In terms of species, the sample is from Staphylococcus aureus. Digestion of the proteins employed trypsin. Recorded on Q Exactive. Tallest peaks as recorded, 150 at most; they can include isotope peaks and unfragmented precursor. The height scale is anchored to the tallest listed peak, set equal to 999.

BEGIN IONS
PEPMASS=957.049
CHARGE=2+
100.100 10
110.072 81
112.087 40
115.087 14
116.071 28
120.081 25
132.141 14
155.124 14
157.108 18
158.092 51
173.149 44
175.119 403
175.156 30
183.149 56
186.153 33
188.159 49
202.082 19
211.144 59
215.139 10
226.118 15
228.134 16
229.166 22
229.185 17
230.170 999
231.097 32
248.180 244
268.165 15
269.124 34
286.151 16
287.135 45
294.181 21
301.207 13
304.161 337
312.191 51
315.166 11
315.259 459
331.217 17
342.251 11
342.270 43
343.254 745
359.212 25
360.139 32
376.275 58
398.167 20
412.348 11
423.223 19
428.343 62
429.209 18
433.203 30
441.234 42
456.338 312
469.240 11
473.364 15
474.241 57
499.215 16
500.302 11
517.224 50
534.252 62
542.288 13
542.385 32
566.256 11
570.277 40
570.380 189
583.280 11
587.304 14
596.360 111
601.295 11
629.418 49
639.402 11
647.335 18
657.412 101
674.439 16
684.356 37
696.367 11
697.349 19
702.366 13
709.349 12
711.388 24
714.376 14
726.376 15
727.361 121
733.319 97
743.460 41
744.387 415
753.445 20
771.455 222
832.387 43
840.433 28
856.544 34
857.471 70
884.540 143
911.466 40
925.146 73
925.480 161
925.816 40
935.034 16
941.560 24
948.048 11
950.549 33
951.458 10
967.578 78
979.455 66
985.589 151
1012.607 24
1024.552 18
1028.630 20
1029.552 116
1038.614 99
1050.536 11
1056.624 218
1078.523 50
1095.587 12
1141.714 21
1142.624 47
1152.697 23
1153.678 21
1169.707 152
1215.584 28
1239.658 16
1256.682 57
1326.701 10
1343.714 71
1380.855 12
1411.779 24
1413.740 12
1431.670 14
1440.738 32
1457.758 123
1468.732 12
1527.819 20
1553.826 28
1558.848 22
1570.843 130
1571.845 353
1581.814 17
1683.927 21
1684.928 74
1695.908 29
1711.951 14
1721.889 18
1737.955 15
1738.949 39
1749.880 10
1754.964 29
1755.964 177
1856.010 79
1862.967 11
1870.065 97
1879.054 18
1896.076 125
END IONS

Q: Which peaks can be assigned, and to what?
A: [(175.12, "y1"), (304.16, "y2"), (433.20, "y3"), (534.25, "y4"), (647.34, "y5"), (744.39, "y6"), (857.47, "y7"), (1029.55, "y9"), (1256.68, "y11"), (1343.71, "y12"), (1457.76, "y13"), (1570.84, "y14"), (343.25, "b1"), (456.34, "b2"), (570.38, "b3"), (657.41, "b4"), (771.46, "b5"), (884.54, "b6"), (985.59, "b7"), (1056.62, "b8"), (1169.71, "b9"), (157.11, "y1-H2O"), (158.09, "y1-NH3"), (286.15, "y2-H2O"), (287.14, "y2-NH3"), (517.22, "y4-NH3"), (726.38, "y6-H2O"), (727.36, "y6-NH3"), (1239.66, "y11-NH3"), (1440.74, "y13-NH3"), (1553.83, "y14-NH3"), (639.40, "b4-H2O"), (753.45, "b5-H2O"), (967.58, "b7-H2O"), (1038.61, "b8-H2O"), (315.26, "a1"), (428.34, "a2"), (542.39, "a3"), (629.42, "a4"), (743.46, "a5"), (856.54, "a6"), (1028.63, "a8"), (1141.71, "a9"), (948.05, "prec-H2O^2"), (183.15, "internal IP-CO"), (202.08, "internal NS"), (211.14, "internal IP"), (215.14, "internal LT"), (228.13, "internal IN"), (231.10, "internal TE"), (294.18, "internal PIT-H2O"), (312.19, "internal PIT"), (315.17, "internal INS"), (360.14, "internal TEE"), (429.21, "internal INSN"), (441.23, "internal PITE"), (570.28, "internal PITEE"), (112.09, "R-NH3 immonium"), (230.17, "intact tag")]

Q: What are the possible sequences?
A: (tmt)-IINSNLTAIPITEER (high, 99%)

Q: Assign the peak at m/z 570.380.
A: The identity of the m/z 570.380 peak is b3: the first 3 residues (IIN), charge 1+.